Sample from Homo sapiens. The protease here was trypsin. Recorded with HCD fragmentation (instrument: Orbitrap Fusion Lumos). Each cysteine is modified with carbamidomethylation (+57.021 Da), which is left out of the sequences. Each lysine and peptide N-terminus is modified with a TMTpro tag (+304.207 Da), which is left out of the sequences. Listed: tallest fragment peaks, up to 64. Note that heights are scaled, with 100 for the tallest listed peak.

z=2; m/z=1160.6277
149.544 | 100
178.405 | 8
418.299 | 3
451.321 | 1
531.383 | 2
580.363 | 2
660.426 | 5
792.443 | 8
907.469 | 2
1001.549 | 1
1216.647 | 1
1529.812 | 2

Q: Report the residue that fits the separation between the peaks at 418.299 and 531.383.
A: For a gap of 113.084, the match is leucine or isoleucine (L/I), with residue mass 113.084.

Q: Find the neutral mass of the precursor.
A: Result 2319.241 Da; calc: (m/z − 1.00728) × 2.

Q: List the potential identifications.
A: LLEPEDVDVVDPDEK (0.99)

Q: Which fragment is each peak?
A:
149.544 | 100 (?)
178.405 | 8 (?)
418.299 | 3 (b1+)
451.321 | 1 (y1+)
531.383 | 2 (b2+)
580.363 | 2 (y2+)
660.426 | 5 (b3+)
792.443 | 8 (y4+)
907.469 | 2 (y5+)
1001.549 | 1 (b6+)
1216.647 | 1 (?)
1529.812 | 2 (?)